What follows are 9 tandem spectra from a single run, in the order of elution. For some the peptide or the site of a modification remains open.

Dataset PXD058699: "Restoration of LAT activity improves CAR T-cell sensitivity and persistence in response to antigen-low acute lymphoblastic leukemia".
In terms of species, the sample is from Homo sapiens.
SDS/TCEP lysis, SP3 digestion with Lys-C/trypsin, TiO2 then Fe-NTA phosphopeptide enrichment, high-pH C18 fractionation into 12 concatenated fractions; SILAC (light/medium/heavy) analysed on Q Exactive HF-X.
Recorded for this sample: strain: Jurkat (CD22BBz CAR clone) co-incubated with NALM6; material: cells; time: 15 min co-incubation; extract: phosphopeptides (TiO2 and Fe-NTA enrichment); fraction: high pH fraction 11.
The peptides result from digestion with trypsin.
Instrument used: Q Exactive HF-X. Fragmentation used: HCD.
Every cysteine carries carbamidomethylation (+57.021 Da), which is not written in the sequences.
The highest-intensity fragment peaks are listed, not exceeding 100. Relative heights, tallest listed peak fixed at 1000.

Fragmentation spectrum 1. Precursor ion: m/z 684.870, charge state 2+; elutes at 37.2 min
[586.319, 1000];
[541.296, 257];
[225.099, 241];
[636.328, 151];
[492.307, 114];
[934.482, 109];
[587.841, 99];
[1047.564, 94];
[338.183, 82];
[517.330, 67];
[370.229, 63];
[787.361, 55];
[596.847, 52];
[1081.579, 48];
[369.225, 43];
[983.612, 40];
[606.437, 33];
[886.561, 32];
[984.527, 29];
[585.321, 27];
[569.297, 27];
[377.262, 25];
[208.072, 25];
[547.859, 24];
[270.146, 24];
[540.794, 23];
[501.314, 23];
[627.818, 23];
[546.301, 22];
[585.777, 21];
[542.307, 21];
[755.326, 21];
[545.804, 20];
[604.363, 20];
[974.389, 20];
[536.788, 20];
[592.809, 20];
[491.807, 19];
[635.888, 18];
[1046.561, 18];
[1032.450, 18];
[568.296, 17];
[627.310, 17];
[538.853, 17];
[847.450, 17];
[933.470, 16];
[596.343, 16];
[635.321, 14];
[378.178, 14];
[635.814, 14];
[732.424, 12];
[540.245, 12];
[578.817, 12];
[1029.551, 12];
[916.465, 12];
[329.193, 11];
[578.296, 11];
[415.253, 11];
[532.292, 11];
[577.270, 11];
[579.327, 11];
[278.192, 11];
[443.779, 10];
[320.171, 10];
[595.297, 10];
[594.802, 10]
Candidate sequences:
- SSLPPNS(ph)PK(+4)PVR(+6) - 0.80
Matched peaks:
y3: 377.262
y5: 606.437
y8: 984.527
y9: 1081.579
y9 2+: 541.296
b11 2+: 594.802
y8-H3PO4: 886.561
y8-H3PO4 2+: 443.779
y9-H3PO4: 983.612
y9-H3PO4 2+: 492.307
y9-H2O 2+: 532.292
b3-H2O: 270.146
b6-H2O: 578.296
p-H3PO4 2+: 635.888

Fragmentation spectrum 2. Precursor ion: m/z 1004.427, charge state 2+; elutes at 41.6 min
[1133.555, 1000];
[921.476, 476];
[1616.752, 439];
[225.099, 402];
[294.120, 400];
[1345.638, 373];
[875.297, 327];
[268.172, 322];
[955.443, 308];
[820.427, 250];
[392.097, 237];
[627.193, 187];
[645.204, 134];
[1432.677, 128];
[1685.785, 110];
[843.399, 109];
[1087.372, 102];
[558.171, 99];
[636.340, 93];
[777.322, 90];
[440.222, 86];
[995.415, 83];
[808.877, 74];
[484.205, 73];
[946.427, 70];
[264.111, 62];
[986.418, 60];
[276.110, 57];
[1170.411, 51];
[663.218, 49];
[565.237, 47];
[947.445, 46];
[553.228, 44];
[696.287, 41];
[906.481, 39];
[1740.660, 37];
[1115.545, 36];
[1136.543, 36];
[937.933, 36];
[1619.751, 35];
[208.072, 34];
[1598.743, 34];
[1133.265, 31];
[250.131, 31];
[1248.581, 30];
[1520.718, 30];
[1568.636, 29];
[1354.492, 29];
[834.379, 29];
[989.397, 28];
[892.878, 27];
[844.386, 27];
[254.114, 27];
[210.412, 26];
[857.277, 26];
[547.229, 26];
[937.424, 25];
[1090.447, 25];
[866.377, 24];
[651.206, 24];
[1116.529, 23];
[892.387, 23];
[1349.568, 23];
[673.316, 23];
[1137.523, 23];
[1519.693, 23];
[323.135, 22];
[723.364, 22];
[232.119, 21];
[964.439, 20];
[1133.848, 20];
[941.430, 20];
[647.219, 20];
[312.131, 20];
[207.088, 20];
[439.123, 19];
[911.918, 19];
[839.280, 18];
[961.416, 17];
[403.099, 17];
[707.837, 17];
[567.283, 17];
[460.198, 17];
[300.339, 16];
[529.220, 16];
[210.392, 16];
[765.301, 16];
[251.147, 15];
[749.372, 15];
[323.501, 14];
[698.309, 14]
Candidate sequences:
- SHS(ph)PSSPDPDTPSPVGDSR(+6) - 0.99
Matched peaks:
y2: 268.172
y4: 440.222
y6: 636.340
y7: 723.364
y8: 820.427
y9: 921.476
y11: 1133.555
y11 2+: 567.283
y12: 1248.581
y13: 1345.638
y13 2+: 673.316
y14: 1432.677
y15: 1519.693
y16: 1616.752
y16 2+: 808.877
y17 2+: 892.387
b2: 225.099
b3: 392.097
b6: 663.218
b8: 875.297
b10: 1087.372
b15: 1568.636
b17: 1740.660
y2-NH3: 251.147
y11-H2O: 1115.545
y11-NH3: 1116.529
y14-H2O 2+: 707.837
y16-H2O: 1598.743
y17-H3PO4: 1685.785
y17-H3PO4 2+: 843.399
y18-H3PO4 2+: 911.918
b2-H2O: 207.088
b3-H3PO4: 294.120
b5-H2O: 558.171
b6-H3PO4: 565.237
b6-H2O: 645.204
b8-H3PO4: 777.322
b8-H2O: 857.277
b10-H3PO4: 989.397
b11-H3PO4: 1090.447
b11-H2O: 1170.411
b13-H2O: 1354.492
p-H3PO4 2+: 955.443
p-H2O 2+: 995.415
int. S(ph)PSS: 439.123
int. PSSPD: 484.205

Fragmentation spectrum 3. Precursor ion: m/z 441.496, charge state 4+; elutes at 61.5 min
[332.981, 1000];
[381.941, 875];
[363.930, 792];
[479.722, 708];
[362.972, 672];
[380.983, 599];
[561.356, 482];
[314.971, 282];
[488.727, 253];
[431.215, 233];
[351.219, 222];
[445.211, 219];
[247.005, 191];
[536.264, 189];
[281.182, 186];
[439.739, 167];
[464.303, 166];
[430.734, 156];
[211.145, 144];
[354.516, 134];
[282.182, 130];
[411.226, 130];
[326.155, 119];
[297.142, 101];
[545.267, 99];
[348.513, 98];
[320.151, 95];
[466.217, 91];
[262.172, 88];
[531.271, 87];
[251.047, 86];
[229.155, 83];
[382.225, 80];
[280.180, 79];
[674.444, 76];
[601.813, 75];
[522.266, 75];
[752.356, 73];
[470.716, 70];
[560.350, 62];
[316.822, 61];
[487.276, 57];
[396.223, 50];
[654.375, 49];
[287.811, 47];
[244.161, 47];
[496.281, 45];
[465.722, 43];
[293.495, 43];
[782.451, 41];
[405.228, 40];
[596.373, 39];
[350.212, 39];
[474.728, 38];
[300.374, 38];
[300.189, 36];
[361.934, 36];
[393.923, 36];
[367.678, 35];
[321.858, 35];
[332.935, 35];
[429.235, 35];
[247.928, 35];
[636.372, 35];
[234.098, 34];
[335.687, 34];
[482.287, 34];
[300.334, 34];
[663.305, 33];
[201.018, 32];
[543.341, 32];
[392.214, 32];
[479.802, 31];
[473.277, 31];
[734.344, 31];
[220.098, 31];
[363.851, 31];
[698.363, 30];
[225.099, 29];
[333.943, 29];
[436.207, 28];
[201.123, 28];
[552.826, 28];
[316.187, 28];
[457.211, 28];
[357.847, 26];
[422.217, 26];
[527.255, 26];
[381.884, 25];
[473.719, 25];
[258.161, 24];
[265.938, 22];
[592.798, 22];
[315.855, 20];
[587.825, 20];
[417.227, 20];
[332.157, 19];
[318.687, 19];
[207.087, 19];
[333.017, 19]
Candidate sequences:
- HR(+6)S(ph)LTAHSLLPLAEK(+4) - 0.90
- HR(+6)SLT(ph)AHSLLPLAEK(+4) - 0.05
The doubt is over which residue is modified.
Matched peaks under the best match:
y2: 280.180
y3: 351.219
y4: 464.303
y5: 561.356
y5 2+: 281.182
y6: 674.444
b2: 300.189
b3 2+: 234.098
b6: 752.356
b7 2+: 445.211
b7 3+: 297.142
b8 2+: 488.727
b8 3+: 326.155
b9 2+: 545.267
b9 3+: 363.851
b10 2+: 601.813
y2-H2O: 262.172
y5-H2O: 543.341
b2-H2O: 282.182
b4-H3PO4: 482.287
b5-H2O: 663.305
b5-H2O 2+: 332.157
b6-H3PO4: 654.375
b6-H2O: 734.344
b6-H2O 2+: 367.678
b7-H3PO4 2+: 396.223
b7-H2O 2+: 436.207
b8-H3PO4 2+: 439.739
b8-H2O 2+: 479.722
b9-H3PO4 2+: 496.281
b9-H2O 2+: 536.264
b10-H3PO4 2+: 552.826
b10-H2O 2+: 592.798
b12-NH3 2+: 698.363
int. PLAE: 411.226

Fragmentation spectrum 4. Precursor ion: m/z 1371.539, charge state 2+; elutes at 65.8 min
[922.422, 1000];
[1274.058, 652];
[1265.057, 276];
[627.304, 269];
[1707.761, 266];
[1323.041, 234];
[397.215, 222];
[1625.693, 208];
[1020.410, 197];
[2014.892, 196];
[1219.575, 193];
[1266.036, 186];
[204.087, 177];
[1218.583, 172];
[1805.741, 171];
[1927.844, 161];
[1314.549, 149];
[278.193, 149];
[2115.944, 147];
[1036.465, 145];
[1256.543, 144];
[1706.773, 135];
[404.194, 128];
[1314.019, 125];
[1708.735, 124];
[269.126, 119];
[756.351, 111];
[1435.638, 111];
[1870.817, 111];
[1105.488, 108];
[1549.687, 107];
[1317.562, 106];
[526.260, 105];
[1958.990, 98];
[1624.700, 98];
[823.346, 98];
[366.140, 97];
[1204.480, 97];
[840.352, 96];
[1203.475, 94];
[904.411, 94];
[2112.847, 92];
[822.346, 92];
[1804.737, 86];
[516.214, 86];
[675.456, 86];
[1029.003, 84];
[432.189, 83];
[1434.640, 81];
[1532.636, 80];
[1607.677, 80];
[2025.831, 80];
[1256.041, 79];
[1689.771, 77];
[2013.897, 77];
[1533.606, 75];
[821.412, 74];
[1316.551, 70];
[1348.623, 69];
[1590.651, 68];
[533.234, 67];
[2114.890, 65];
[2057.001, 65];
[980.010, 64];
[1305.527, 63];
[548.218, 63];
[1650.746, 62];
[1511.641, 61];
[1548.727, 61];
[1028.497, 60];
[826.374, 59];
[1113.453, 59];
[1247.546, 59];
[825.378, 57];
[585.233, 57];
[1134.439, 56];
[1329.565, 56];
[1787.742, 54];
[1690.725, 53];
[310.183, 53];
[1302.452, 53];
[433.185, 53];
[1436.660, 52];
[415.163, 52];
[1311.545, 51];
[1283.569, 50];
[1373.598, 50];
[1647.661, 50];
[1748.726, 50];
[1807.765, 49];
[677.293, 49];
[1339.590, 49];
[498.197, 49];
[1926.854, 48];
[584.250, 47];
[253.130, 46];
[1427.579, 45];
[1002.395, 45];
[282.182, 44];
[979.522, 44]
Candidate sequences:
- GPNYTSGYGTNSELS(ph)NPS(ph)ETESER(+6) - 0.95
Matched peaks:
y2: 310.183
y3: 397.215
y4: 526.260
y5: 627.304
y6: 756.351
y8: 1020.410
y9: 1134.439
b3: 269.126
b4: 432.189
b5: 533.234
b7: 677.293
b8: 840.352
y7-H3PO4: 825.378
y8-H3PO4: 922.422
y8-H2O: 1002.395
y9-H3PO4: 1036.465
y10-H3PO4: 1203.475
y11-H3PO4: 1316.551
y13-H3PO4: 1532.636
y16-H3PO4: 1804.737
b4-NH3: 415.163
b5-NH3: 516.214
b8-H2O: 822.346
b16-H3PO4: 1624.700
a4: 404.194
y7-H3PO4 isotope: 826.374
y10-H3PO4 isotope: 1204.480
y11-H3PO4 isotope: 1317.562
y16-H3PO4 isotope: 1805.741

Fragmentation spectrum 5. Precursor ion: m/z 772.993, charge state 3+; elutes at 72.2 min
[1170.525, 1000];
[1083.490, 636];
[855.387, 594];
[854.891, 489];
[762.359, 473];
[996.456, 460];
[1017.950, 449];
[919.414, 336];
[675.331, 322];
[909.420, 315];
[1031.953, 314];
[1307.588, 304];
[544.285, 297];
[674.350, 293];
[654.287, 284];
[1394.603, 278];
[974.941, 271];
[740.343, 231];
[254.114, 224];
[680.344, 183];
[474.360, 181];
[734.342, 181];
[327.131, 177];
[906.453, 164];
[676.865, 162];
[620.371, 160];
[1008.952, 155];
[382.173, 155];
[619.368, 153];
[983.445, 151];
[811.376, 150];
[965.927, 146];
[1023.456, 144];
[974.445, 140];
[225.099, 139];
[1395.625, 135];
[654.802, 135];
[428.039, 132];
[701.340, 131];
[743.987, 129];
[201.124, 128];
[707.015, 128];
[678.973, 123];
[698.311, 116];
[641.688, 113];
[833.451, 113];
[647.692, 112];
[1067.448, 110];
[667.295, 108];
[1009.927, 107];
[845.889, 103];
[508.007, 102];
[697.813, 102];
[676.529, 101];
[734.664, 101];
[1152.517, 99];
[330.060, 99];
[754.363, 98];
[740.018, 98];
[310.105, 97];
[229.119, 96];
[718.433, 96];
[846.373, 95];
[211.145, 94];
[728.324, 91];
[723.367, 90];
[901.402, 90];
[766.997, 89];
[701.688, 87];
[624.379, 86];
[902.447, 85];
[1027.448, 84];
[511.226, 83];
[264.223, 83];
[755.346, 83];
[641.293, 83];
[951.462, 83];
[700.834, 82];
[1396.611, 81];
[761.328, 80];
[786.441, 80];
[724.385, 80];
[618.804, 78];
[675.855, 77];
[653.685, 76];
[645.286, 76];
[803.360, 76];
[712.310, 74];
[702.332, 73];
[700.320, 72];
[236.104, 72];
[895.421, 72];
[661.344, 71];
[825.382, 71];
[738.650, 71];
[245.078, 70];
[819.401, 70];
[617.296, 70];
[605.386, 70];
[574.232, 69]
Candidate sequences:
- S(ph)PSQESNLSHSSSFSMSFER(+6) - 0.50
- SPS(ph)QESNLSHSSSFSMSFER(+6) - 0.45
The doubt is over which residue is modified.
Matched peaks under the best match:
y4: 544.285
y5: 675.331
y6: 762.359
y7: 909.420
y8: 996.456
y9: 1083.490
y10: 1170.525
y11: 1307.588
y11 2+: 654.287
y12: 1394.603
y12 2+: 697.813
y13 2+: 754.363
y14 2+: 811.376
y15 2+: 854.891
y16 2+: 919.414
y17 2+: 983.445
b10 2+: 574.232
y10-H2O: 1152.517
y11-H2O 2+: 645.286
y15-H2O 2+: 845.889
y15-NH3 2+: 846.373
y17-H2O 2+: 974.445
y17-NH3 2+: 974.941
y18-H2O 2+: 1017.950
b3-H3PO4: 254.114
b4-H3PO4: 382.173
b5-H3PO4: 511.226
b8-H3PO4: 825.382
p-H3PO4 3+: 740.343
p-H2O 3+: 766.997
int. LS: 201.124
int. SH: 225.099
y12 2+ isotope: 698.311
y15 2+ isotope: 855.387

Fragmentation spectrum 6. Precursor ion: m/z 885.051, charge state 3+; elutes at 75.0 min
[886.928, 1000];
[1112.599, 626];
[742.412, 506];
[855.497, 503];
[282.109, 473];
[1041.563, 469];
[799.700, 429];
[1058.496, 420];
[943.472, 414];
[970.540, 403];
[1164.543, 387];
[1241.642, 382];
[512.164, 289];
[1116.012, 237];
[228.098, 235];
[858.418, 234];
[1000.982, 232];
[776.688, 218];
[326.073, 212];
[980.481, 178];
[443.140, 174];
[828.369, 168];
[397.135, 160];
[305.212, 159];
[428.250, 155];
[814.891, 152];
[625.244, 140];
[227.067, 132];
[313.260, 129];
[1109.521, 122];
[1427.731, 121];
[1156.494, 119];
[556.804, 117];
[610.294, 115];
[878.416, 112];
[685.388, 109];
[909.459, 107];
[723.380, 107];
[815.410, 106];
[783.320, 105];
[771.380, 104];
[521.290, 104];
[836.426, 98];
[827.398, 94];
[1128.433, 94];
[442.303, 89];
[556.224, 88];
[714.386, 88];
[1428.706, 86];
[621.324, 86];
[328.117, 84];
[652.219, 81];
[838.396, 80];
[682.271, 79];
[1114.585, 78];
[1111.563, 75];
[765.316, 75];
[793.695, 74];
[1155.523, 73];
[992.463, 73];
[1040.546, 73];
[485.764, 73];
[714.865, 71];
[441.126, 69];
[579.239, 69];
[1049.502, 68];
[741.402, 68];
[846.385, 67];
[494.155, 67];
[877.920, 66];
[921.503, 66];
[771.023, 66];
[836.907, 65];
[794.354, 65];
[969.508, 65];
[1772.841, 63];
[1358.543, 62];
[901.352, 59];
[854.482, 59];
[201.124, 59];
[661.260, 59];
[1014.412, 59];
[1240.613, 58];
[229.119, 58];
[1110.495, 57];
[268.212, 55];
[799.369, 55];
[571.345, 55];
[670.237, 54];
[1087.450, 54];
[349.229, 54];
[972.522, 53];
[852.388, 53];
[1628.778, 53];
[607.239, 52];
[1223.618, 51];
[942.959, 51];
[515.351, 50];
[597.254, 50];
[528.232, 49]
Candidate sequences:
- SAS(ph)PDDDLGSSNWEAADLGNEER(+6)K(+4) - 0.70
- S(ph)ASPDDDLGSSNWEAADLGNEER(+6)K(+4) - 0.25
The doubt is over which residue is modified.
Matched peaks under the best match:
y2: 313.260
y3: 442.303
y4: 571.345
y5: 685.388
y6: 742.412
y7: 855.497
y7 2+: 428.250
y8 2+: 485.764
y9: 1041.563
y9 2+: 521.290
y10: 1112.599
y10 2+: 556.804
y11: 1241.642
y11 2+: 621.324
y12: 1427.731
y13 2+: 771.380
y14: 1628.778
y14 2+: 814.891
y15 2+: 858.418
y16: 1772.841
y16 2+: 886.928
y17 2+: 943.472
y18 2+: 1000.982
y19 2+: 1058.496
y20 2+: 1116.012
y21 2+: 1164.543
y21 3+: 776.688
b3: 326.073
y11-H2O: 1223.618
y16-H2O 2+: 877.920
y16-NH3 2+: 878.416
y18-NH3 2+: 992.463
y19-H2O 2+: 1049.502
y21-H2O 2+: 1155.523
b3-H3PO4: 228.098
b7-H3PO4: 670.237
b8-H3PO4: 783.320
b11-H3PO4: 1014.412
b12-H3PO4: 1128.433
p-H3PO4 3+: 852.388
int. DL-CO: 201.124
int. DL: 229.119
int. PDD: 328.117
int. PDDD: 443.140
int. PDDDL: 556.224

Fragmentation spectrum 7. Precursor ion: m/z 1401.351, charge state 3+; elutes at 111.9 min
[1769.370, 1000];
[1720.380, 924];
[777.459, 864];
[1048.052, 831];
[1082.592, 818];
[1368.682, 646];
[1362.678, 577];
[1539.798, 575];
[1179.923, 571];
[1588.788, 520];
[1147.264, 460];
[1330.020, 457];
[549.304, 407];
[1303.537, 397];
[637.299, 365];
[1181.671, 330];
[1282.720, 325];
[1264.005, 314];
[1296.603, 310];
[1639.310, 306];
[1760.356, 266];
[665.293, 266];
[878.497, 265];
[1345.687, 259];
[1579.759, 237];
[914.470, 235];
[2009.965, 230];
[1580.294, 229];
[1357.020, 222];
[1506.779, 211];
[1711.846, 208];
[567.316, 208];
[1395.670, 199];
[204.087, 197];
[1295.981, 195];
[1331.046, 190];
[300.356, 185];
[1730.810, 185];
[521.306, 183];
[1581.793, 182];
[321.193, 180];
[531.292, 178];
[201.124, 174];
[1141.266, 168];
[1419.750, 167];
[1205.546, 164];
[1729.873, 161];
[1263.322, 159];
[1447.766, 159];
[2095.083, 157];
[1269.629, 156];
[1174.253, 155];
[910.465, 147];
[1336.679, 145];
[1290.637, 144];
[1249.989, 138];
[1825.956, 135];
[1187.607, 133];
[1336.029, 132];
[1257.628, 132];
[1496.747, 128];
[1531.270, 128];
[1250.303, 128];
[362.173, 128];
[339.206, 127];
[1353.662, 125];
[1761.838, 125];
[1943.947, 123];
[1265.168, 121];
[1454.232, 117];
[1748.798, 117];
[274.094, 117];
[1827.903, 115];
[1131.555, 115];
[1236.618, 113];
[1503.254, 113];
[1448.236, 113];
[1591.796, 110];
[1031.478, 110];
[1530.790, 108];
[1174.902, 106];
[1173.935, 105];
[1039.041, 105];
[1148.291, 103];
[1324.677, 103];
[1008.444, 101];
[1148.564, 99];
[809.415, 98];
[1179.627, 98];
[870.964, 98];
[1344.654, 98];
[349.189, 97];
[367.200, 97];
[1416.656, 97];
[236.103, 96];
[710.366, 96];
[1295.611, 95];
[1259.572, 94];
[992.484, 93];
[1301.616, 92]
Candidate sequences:
- TVSS(ph)PIPYTPSPSSSR(+6)PIS(ph)PGLSYASHTVGFTPPTSLTR(+6) - 0.75
- TVS(ph)SPIPYTPSPSSSR(+6)PIS(ph)PGLSYASHTVGFTPPTSLTR(+6) - 0.20
The doubt is over which residue is modified.
Matched peaks under the best match:
y7: 777.459
y8: 878.497
y10: 1082.592
y11: 1181.671
y12: 1282.720
y13: 1419.750
y14: 1506.779
y16 2+: 870.964
y17: 1827.903
y17 2+: 914.470
y20: 2095.083
y20 2+: 1048.052
y21 2+: 1131.555
y23 2+: 1236.618
y27 2+: 1448.236
y28 2+: 1496.747
y30 2+: 1588.788
y31 2+: 1639.310
y33 2+: 1769.370
b2: 201.124
b6: 665.293
b16: 1730.810
b33 2+: 1761.838
y20-H2O 2+: 1039.041
y23-H3PO4 2+: 1187.607
y28-H3PO4 2+: 1447.766
y29-H2O 2+: 1531.270
y30-H3PO4 2+: 1539.798
y30-H2O 2+: 1579.759
y30-NH3 2+: 1580.294
y32-H2O 2+: 1711.846
y33-H3PO4 2+: 1720.380
y33-H2O 2+: 1760.356
b6-H3PO4: 567.316
b9-H2O: 1008.444
b17-H3PO4: 1729.873
b19-H3PO4: 2009.965
a6: 637.299
p-H3PO4 3+: 1368.682
p-NH3 3+: 1395.670
int. PYT: 362.173

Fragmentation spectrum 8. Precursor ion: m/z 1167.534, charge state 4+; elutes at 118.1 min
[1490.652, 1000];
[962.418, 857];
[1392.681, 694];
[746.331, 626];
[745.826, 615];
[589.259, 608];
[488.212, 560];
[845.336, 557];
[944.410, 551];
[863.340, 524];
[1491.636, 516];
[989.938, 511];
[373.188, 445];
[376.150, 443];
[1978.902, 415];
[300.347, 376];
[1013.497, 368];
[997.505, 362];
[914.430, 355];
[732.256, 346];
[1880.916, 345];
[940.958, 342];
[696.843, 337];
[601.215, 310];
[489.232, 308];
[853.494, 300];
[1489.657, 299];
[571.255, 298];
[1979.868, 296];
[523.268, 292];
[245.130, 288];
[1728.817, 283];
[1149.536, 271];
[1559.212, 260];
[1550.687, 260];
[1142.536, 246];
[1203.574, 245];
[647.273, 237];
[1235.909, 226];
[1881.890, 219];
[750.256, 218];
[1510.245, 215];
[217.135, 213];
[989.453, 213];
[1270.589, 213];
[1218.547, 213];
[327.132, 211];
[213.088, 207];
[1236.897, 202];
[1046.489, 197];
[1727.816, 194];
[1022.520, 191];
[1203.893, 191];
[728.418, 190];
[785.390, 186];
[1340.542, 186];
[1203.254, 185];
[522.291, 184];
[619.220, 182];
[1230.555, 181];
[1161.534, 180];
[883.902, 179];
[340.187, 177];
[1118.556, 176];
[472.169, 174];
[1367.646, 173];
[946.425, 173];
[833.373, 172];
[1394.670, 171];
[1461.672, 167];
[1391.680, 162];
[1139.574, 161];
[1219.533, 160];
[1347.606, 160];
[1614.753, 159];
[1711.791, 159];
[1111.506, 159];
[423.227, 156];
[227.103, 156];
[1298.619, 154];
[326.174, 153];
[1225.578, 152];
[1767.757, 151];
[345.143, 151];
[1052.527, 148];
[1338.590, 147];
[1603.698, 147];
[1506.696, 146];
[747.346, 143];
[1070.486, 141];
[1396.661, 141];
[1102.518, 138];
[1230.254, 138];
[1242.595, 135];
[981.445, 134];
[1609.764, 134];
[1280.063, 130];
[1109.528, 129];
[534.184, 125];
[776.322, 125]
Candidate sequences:
- SESGEEMLVPFQDTPVEVEQNTELPDYLPEDES(ph)PTK(+4)EQDK(+4) - 0.90
Matched peaks:
y4: 523.268
y7: 853.494
y9: 1149.536
y12: 1490.652
y12 2+: 745.826
y14 2+: 883.902
y16: 1978.902
y16 2+: 989.938
y17 2+: 1046.489
y19 2+: 1161.534
y20 2+: 1218.547
y23 2+: 1396.661
y26 2+: 1559.212
y27 2+: 1609.764
y31 3+: 1235.909
b6: 619.220
b7: 750.256
b8: 863.340
b9: 962.418
b14: 1550.687
y12-H3PO4: 1392.681
y12-H3PO4 2+: 696.843
y16-H3PO4: 1880.916
y16-H3PO4 2+: 940.958
y16-NH3 2+: 981.445
y17-H3PO4 2+: 997.505
y22-NH3 2+: 1338.590
y26-H3PO4 2+: 1510.245
b5-H2O: 472.169
b6-H2O: 601.215
b7-H2O: 732.256
b8-H2O: 845.336
b9-H2O: 944.410
int. PD: 213.088
int. PF-CO: 217.135
int. PE: 227.103
int. PF: 245.130
int. PVE: 326.174
int. QDT-H2O: 327.132
int. ELP: 340.187
int. QDT: 345.143
int. PFQ: 373.188
int. PDY: 376.150
int. PFQD: 488.212
y12 2+ isotope: 746.331

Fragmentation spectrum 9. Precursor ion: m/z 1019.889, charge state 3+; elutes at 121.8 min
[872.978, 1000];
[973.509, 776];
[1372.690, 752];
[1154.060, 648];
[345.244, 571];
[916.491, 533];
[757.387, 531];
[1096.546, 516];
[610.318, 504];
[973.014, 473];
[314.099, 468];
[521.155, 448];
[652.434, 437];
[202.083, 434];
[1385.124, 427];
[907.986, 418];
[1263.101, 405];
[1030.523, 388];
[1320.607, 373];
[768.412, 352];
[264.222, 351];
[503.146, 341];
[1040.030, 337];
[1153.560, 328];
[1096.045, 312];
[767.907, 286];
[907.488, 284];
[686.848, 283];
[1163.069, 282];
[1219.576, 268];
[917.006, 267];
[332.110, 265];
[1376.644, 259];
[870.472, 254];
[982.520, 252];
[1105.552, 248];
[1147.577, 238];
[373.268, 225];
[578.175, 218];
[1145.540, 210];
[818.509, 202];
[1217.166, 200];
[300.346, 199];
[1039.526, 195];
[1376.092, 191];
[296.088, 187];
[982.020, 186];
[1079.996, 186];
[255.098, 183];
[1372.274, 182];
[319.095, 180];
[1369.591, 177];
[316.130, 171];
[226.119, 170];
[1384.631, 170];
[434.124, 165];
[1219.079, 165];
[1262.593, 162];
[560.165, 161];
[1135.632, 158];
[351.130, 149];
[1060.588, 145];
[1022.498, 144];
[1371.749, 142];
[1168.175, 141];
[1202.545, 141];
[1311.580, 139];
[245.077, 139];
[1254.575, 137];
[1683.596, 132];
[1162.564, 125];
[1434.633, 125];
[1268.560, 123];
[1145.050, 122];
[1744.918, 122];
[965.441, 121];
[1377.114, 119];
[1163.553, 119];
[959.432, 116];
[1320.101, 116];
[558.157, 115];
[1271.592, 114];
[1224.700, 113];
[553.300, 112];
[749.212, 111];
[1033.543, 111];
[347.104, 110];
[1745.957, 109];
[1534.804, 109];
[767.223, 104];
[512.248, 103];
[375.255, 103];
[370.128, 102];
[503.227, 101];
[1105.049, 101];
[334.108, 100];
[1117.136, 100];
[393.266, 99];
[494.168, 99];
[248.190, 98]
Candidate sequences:
- NSNPVIAELSQAINSGTLLSK(+4)PS(ph)PPLPPK(+4) - 0.90
Matched peaks:
y2: 248.190
y3: 345.244
y6: 652.434
y8: 916.491
y10: 1135.632
y20 2+: 1060.588
y21 2+: 1117.136
y23 2+: 1217.166
y26 2+: 1371.749
b2: 202.083
b3: 316.130
b5: 512.248
y8-H3PO4: 818.509
y23-H3PO4 2+: 1168.175
y24-H3PO4 2+: 1224.700